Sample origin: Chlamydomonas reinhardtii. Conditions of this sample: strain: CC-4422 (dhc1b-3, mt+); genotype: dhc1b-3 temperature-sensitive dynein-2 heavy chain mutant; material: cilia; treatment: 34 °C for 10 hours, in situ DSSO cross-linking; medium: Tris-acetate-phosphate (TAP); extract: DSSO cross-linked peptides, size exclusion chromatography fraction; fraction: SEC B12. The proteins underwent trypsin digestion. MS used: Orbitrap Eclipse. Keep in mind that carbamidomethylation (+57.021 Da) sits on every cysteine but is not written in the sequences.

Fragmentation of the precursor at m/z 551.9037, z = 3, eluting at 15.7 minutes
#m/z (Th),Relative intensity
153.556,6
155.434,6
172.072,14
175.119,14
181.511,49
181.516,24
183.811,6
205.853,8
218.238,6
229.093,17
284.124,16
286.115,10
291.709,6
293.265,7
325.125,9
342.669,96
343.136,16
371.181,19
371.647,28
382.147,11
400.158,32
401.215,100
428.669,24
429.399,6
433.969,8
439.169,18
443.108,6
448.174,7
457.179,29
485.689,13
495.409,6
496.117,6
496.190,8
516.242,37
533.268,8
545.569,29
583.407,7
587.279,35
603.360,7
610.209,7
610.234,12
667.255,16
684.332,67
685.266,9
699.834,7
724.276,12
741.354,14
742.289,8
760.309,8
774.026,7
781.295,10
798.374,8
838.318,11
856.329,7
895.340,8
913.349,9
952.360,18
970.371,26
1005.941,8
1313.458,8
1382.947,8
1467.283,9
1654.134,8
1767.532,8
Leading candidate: GGGGGGGGGGGGGGGGGPADPER, confident
Modified residues: none | Molecular formula: C62H96N26O28 | Theoretical neutral mass: 1652.6887 Da | Precursor mass error: +0.3 ppm | Intensity explained: 67% | Bonds covered: 15 of 22 | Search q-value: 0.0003 | Source protein: Ion transport domain-containing protein (CHLRE_02g112200v5, A0A2K3E314) | Protein positions: 2433-2455 | Neutral mass: 1652.689 Da
Fragment annotation: 172.072 = b3 | 175.119 = y1 | 229.093 = b4 | 284.124 = int(PAD) | 286.115 = b5 | 325.125 = b6-H2O | 342.669 = y6++ | 343.136 = b6 | 371.181 = y7++ | 382.147 = b7-H2O | 400.158 = b7 | 401.215 = y3 | 439.169 = b8-H2O | 457.179 = b8 | 496.190 = b9-H2O | 516.242 = y4 | 587.279 = y5 | 610.234 = b11-H2O | 667.255 = b12-H2O | 684.332 = y6 | 685.266 = b12 | 724.276 = b13-H2O | 741.354 = y7 | 742.289 = b13 | 781.295 = b14-H2O | 798.374 = y8 | 838.318 = b15-H2O | 856.329 = b15 | 895.340 = b16-H2O | 913.349 = b16 | 952.360 = b17-H2O | 970.371 = b17